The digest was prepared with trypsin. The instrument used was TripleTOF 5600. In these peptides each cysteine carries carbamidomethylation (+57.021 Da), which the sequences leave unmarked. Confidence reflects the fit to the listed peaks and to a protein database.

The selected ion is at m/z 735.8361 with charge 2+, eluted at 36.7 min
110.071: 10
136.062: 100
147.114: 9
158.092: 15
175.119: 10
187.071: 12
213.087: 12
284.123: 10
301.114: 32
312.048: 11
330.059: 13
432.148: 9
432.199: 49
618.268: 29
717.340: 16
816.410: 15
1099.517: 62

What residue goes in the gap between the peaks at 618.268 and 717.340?
Gap: 99.072 | Match: valine (V) | Residue mass: 99.068

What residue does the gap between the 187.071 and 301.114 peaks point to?
That is a gap of 114.043, so it matches asparagine (N) (residue mass 114.043).

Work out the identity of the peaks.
[(175.119, "y1"), (432.199, "y3"), (618.268, "y5"), (717.340, "y6"), (816.410, "y7"), (1099.517, "y10"), (187.071, "b2"), (301.114, "b3"), (158.092, "y1-NH3"), (284.123, "int(PAD)")]

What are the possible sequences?
1. ADNAPADVVADCPR [99%]

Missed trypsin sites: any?
None.

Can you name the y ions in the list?
y1, y3, y5, y6, y7 and y10.

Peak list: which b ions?
b2 and b3.

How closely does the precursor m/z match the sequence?
Theoretical m/z 735.8357; mass error +0.5 ppm.